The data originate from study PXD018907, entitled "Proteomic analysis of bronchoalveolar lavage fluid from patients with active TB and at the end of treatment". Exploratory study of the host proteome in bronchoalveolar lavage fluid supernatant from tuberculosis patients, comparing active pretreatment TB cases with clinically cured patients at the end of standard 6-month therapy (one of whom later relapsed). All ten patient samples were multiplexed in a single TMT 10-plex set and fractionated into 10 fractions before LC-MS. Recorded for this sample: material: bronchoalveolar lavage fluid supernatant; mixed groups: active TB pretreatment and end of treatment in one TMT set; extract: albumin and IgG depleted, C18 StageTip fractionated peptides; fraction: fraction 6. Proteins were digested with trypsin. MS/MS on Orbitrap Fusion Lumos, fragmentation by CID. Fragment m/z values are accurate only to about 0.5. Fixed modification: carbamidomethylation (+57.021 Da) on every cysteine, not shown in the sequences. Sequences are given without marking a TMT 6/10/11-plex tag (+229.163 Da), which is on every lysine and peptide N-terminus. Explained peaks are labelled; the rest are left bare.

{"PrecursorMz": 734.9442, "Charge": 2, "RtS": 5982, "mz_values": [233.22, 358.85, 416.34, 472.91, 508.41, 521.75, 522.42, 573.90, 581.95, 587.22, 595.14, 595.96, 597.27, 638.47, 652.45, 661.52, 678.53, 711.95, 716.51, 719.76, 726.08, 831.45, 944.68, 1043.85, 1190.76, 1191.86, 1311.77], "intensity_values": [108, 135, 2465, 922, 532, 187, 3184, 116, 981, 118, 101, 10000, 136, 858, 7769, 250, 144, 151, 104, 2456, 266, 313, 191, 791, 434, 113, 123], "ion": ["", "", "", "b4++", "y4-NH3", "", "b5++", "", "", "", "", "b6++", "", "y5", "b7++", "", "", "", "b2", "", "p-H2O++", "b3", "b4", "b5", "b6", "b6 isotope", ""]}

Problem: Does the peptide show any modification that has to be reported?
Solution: No.

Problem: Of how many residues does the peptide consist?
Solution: The peptide is 8 residues long.

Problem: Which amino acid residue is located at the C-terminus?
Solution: Phenylalanine (F)

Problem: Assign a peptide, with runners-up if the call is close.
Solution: {"KEDLVFIF": "99%"}

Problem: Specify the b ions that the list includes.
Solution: b2, b3, b4, b5, b6 and b7.

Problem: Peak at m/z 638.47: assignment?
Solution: m/z 638.47, ion y5, the last 5 residues (LVFIF), charge 1+.

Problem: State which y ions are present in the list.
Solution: y5.

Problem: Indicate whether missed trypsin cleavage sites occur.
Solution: The peptide has 1, after K1.